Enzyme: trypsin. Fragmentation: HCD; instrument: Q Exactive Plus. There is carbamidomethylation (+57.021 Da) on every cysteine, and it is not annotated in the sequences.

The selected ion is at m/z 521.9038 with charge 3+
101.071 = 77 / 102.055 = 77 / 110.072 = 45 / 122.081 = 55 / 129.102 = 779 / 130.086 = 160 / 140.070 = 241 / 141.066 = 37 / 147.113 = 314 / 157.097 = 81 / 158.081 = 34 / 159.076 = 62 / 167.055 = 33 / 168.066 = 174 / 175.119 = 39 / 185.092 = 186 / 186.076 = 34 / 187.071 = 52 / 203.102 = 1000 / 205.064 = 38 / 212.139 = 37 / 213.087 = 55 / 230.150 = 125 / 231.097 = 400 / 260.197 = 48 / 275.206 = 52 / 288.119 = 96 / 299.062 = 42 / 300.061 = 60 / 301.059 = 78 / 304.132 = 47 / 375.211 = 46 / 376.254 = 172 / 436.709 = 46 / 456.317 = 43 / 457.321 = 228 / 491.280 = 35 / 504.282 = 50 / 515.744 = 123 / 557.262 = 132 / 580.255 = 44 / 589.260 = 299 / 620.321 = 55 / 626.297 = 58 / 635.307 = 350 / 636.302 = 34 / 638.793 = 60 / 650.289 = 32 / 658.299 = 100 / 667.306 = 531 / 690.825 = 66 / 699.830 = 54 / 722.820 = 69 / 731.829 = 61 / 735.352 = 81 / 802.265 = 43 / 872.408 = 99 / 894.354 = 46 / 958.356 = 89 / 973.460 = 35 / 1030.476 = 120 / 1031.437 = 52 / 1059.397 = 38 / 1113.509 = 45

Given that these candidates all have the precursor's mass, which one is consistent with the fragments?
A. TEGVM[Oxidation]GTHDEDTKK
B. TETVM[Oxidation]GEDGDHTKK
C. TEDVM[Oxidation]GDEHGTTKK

A, that is, TEGVM[Oxidation]GTHDEDTKK.

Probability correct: 0.99
Assignments:
- a2, 203.102
- y1-H2O, 129.102
- y12 2+, 667.306
- b2, 231.097
- y12-CH4SO 2+, 635.307
- y1, 147.113
- y10 2+, 589.260
- y3, 376.254
- y1-NH3, 130.086
- y10-CH4SO 2+, 557.262
- internal TK, 230.150
- y9 2+, 515.744
- y9, 1030.476
- y12-H2O 2+, 658.299
- y7, 872.408
- b3, 288.119
- internal GV, 157.097
- y6, 735.352
- imm E, 102.055
- y13-H2O 2+, 722.820
- internal GT, 159.076
- y13 2+, 731.829
- y11 2+, 638.793
- b2-H2O, 213.087
- y5, 620.321
- y13-CH4SO 2+, 699.830
- y2, 275.206
- internal EG, 187.071
- internal GVM[Oxidation], 304.132
- y7 2+, 436.709
- y10-CH4SO, 1113.509
- imm H, 110.072
- y10-H2O 2+, 580.255
- internal M[Oxidation]G, 205.064
- internal GT-H2O, 141.066
- internal TK-H2O, 212.139
- y8, 973.460
- y4, 491.280